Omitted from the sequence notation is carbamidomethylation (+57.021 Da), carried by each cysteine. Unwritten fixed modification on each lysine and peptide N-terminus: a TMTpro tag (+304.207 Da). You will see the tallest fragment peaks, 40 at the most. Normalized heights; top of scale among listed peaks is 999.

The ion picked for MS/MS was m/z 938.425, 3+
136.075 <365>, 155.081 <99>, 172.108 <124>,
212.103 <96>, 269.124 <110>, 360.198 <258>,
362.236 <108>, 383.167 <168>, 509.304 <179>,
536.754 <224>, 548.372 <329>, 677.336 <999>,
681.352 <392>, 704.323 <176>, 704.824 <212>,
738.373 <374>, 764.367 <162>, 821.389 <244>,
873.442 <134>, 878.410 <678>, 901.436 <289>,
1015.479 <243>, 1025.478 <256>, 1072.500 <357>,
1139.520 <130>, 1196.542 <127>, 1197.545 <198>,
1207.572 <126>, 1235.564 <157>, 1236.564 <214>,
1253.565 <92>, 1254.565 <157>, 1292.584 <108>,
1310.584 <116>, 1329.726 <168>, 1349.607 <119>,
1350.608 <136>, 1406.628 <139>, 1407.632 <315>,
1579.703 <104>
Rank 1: GFGDGYNGYGGGPGGGNFGGSPGYGGGR(+14.02)
Match confidence: 0.85
Close rivals: none of these, 0.15
PTMs: methylation on R28
Calculated monoisotopic mass: 2812.2551 Da
Backbone bonds with an ion: 21 of 27
Taxon: Homo sapiens
Measured neutral mass: 2812.253 Da
Ions assigned: 136.075 [immonium Y], 155.081 [GP internal], 172.108 [y(1)-NH3], 212.103 [GGP internal], 269.124 [GGGP internal], 360.198 [y(4)], 362.236 [b(1)], 383.167 [PGGGN internal], 509.304 [b(2)], 677.336 [y(7)], 681.352 [b(4)], 704.323 [y(16)²⁺], 704.824 [y(16)²⁺+i], 738.373 [b(5)], 764.367 [y(8)], 821.389 [y(9)], 873.442 [a(6)], 878.410 [y(10)], 901.436 [b(6)], 1015.479 [b(7)], 1025.478 [y(11)], 1072.500 [b(8)], 1139.520 [y(12)], 1196.542 [y(13)], 1207.572 [a(9)], 1235.564 [b(9)], 1236.564 [b(9)+i], 1253.565 [y(14)], 1292.584 [b(10)], 1310.584 [y(15)], 1349.607 [b(11)], 1350.608 [b(11)+i], 1406.628 [b(12)], 1407.632 [y(16)]

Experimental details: The analysed material came from Homo sapiens. Cell pellets lysed in NP-40 buffer with protease and phosphatase inhibitors; 50 µg protein trypsin-digested, TMTpro labelled, fractionated, and analysed on an Orbitrap Fusion Lumos with MS2 acquisition. Sample conditions: strain: GSC456; material: glioblastoma stem cells; health: glioblastoma; fraction: 04. The digesting enzyme was trypsin. Mass spectrometer Orbitrap Fusion Lumos, fragmentation HCD.